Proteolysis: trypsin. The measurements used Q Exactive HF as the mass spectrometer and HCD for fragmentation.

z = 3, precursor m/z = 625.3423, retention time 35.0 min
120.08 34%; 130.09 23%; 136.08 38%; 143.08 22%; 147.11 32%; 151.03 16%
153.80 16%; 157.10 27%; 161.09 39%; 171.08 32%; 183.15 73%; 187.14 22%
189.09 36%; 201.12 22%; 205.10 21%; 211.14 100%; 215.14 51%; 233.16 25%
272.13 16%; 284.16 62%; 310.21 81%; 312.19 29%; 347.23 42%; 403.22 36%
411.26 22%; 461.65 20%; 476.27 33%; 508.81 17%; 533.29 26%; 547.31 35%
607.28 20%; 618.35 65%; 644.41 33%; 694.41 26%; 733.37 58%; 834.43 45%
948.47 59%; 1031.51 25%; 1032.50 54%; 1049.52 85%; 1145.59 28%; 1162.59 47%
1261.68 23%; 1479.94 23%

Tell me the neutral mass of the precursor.
In daltons, 1873.005, from (m/z − 1.00728) × 3.

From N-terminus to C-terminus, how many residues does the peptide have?
18 residues.

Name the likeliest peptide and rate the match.
STITPIVITNTDAAESIK (near certain, 99%)

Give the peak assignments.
{"130.09": "y1-NH3", "143.08": "internal AA", "147.11": "y1", "161.09": "a2", "171.08": "b2-H2O", "183.15": "internal PI-CO", "187.14": "internal TI-CO", "189.09": "b2", "201.12": "internal SI", "211.14": "internal PI", "215.14": "internal TI", "272.13": "internal AAE", "284.16": "b3-H2O", "310.21": "internal PIV", "312.19": "internal ITP", "347.23": "y3", "403.22": "b4", "476.27": "y4", "547.31": "y5", "618.35": "y6", "694.41": "b7-H2O", "733.37": "y7", "834.43": "y8", "948.47": "y9", "1031.51": "y10-H2O", "1032.50": "y10-NH3", "1049.52": "y10", "1162.59": "y11", "1261.68": "y12"}

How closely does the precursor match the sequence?
The deviation from the calculated m/z of 625.3421 is +0.3 ppm.